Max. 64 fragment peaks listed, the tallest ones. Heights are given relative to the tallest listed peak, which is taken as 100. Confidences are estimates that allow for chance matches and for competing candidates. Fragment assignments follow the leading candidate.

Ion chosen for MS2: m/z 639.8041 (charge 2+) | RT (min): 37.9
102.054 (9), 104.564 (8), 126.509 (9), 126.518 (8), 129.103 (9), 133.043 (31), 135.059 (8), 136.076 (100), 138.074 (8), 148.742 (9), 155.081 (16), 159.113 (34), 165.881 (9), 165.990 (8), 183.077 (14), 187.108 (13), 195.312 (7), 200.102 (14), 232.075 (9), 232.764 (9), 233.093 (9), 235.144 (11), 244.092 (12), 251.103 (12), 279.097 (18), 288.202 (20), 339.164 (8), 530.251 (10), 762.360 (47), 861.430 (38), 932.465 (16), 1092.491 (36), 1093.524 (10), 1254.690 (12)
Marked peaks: 288.202 (y2 +LR), 762.360 (y6), 861.430 (y7 +V), 932.465 (y8 +A), 1092.491 (y9 +C(cam)), 187.108 (b2 +SV), 159.113 (a2), 102.054 (imm. E), 133.043 (imm. C(cam))
Possible identities:
- SVC(cam)AVTEEDLR (very high, 99%)
Chemical formula: C51H87N15O21S
Monoisotopic mass: 1277.5922 Da
Intensity explained: 41%
Cleavages seen: 5 of 10
From protein: Probable cytosol aminopeptidase (pepA, A0AAP7TC51)
Organism: Bacillus amyloliquefaciens
Neutral mass: 1277.594 Da

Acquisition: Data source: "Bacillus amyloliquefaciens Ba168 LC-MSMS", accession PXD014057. Derived from Bacillus amyloliquefaciens. Sample details: strain: Ba168 (CGMCC 6462); material: culture supernatant proteins; medium: inorganic nitrogen medium (glucose, ammonium sulfate); time: 72 h; extract: ammonium sulfate precipitate, tryptic digest. Peptides were generated by digestion with trypsin. Data were collected on Q Exactive.